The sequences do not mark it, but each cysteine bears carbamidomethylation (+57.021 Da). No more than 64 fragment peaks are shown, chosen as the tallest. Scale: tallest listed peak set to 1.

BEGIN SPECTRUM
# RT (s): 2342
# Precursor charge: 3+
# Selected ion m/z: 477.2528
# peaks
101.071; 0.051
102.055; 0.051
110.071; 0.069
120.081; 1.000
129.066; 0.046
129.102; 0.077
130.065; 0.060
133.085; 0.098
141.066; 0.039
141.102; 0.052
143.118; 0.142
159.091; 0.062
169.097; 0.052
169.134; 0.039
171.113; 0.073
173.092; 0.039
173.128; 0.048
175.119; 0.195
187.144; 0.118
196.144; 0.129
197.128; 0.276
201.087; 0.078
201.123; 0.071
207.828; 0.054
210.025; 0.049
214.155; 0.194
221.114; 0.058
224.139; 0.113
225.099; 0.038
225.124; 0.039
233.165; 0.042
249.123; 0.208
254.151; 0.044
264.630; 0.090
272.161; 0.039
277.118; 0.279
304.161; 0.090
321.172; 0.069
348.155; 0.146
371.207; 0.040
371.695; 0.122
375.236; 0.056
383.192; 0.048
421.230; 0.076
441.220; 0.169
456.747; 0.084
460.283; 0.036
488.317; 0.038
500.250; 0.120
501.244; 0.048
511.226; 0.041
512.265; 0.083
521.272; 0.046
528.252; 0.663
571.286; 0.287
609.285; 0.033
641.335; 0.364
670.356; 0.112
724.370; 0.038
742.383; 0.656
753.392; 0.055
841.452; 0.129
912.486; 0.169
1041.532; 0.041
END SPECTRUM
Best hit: QLFEAVTLSHER
ID confidence: firm, 99%
Modifications: none | Monoisotopic mass: 1428.7361 Da | Bond coverage: 9 of 11 | Neutral mass: 1428.737 Da
Marked peaks:
m/z 101.07: a_1
m/z 102.06: imm E
m/z 110.07: imm H
m/z 120.08: imm F
m/z 143.12: internal AV-CO
m/z 171.11: internal AV
m/z 173.09: internal EA-CO
m/z 173.13: internal VT-CO
m/z 175.12: y_1
m/z 201.09: internal EA
m/z 201.12: internal VT
m/z 214.16: a_2
m/z 221.11: y_3^2
m/z 224.14: b_2-H2O
m/z 225.10: internal SH
m/z 225.12: b_2-NH3
m/z 249.12: internal FE-CO
m/z 254.15: internal AVT-H2O
m/z 264.63: y_4^2
m/z 272.16: internal AVT
m/z 277.12: internal FE
m/z 304.16: y_2
m/z 321.17: y_5^2
m/z 348.16: internal FEA
m/z 371.21: b_3-H2O
m/z 371.70: y_6^2
m/z 421.23: y_7^2
m/z 441.22: y_3
m/z 456.75: y_8^2
m/z 500.25: b_4-H2O
m/z 511.23: y_4-NH3
m/z 512.27: y_9-H2O^2
m/z 521.27: y_9^2
m/z 528.25: y_4
m/z 571.29: b_5-H2O
m/z 641.34: y_5
m/z 670.36: b_6-H2O
m/z 724.37: y_6-H2O
m/z 742.38: y_6
m/z 841.45: y_7
m/z 912.49: y_8
m/z 1041.53: y_9

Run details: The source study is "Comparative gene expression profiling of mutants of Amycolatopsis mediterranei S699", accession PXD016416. Material from Amycolatopsis mediterranei S699 was analysed. Experimental condition: material: cells. Enzymatic digestion was performed using trypsin. The instrument used was Q Exactive.